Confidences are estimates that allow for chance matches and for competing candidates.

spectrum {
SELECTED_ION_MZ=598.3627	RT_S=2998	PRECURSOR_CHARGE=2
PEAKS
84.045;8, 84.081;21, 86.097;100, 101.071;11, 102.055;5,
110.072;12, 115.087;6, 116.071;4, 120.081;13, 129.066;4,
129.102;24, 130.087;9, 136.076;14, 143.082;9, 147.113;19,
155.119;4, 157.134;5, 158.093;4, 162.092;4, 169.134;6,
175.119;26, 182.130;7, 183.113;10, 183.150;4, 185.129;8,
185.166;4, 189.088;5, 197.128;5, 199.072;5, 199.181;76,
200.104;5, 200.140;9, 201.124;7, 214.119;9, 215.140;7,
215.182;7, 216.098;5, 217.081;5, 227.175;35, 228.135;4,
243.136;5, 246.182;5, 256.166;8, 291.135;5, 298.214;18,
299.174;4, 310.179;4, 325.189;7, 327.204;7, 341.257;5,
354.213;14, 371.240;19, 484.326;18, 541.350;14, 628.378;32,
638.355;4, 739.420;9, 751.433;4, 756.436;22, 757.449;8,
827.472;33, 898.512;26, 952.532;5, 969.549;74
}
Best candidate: LIAAAQSGLPVR (prob. 0.99)
Modifications: none; Error: +2.0 ppm; Intensity explained: 71%; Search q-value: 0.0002; Measured neutral mass: 1194.711 Da; Stretches of unproven order: P10-V11
Fragment assignments: 86.097 = imm(L/I), 199.181 = a_2, 969.549 = y_10, 227.175 = b_2, 827.472 = y_8, 628.378 = y_6, 898.512 = y_9, 175.119 = y_1, 756.436 = y_7, 371.240 = y_3, 298.214 = b_3, 484.326 = y_4, 541.350 = y_5, 354.213 = y_3-NH3, 101.071 = imm(Q), 143.082 = internal AA, 214.119 = internal AAA, 739.420 = y_7-NH3, 84.045 = imm(Q-NH3), 256.166 = internal IAA, 185.129 = internal IA, 327.204 = internal IAAA, 169.134 = internal PV-CO, 115.087 = internal AA-CO, 216.098 = internal QS, 197.128 = internal PV, 200.104 = internal AQ, 157.134 = internal IA-CO, 952.532 = y_10-NH3, 638.355 = b_7-NH3, 158.093 = y_1-NH3

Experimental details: Species sampled: Homo sapiens. Protein cleavage by trypsin. Spectra were acquired by HCD fragmentation; the instrument was Q Exactive HF.